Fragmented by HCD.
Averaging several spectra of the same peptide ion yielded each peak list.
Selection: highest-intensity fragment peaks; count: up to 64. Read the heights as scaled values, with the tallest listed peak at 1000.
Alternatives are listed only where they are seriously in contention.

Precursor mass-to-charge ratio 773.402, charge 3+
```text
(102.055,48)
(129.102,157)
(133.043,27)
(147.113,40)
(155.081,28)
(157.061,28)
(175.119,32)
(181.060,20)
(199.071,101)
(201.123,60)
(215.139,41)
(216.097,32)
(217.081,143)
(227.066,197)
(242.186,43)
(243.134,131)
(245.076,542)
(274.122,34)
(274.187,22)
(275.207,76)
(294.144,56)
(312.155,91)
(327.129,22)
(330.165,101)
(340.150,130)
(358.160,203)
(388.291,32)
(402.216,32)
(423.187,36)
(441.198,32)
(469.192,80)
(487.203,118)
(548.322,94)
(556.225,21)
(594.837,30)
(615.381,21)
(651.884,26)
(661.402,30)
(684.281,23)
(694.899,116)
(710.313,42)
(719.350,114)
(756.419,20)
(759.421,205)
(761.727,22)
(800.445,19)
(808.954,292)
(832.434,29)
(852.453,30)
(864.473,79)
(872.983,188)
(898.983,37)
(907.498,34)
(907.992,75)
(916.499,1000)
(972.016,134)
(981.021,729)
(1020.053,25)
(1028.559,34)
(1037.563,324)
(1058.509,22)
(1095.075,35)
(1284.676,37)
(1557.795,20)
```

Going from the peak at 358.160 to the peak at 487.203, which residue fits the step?
The gap amounts to 129.043; the matching residue is glutamate (E) at residue mass 129.043.

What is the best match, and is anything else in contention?
[Acetyl]-SDLESQVESLREELIC[Carbamidomethyl]LKK - very strong, 99%

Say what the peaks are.
- 102.06: a1
- 129.10: y1-H2O
- 133.04: C(cam) immonium
- 147.11: y1
- 201.12: int. SL
- 215.14: int. LE-CO
- 216.10: int. SQ
- 217.08: a2
- 227.07: b2-H2O
- 242.19: int. LK
- 243.13: int. LE
- 245.08: b2
- 274.12: int. IC[Carbamidomethyl]
- 275.21: y2
- 330.17: a3
- 340.15: b3-H2O
- 358.16: b3
- 388.29: y3
- 402.22: int. C[Carbamidomethyl]LK
- 469.19: b4-H2O
- 487.20: b4
- 548.32: y4
- 556.23: b5-H2O
- 594.84: y9 2+
- 661.40: y5
- 684.28: b6-H2O
- 694.90: y11 2+
- 759.42: y12 2+
- 800.45: y13-NH3 2+
- 808.95: y13 2+
- 864.47: y14-NH3 2+
- 872.98: y14 2+
- 907.50: y15-H2O 2+
- 907.99: y15-NH3 2+
- 916.50: y15 2+
- 972.02: y16-H2O 2+
- 981.02: y16 2+
- 1028.56: y17-H2O 2+
- 1037.56: y17 2+
- 1095.08: y18 2+

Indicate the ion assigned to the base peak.
m/z 916.499 is labelled y15 2+, which refers to the last 15 residues (SQVESLREELICLKK), charge 2+.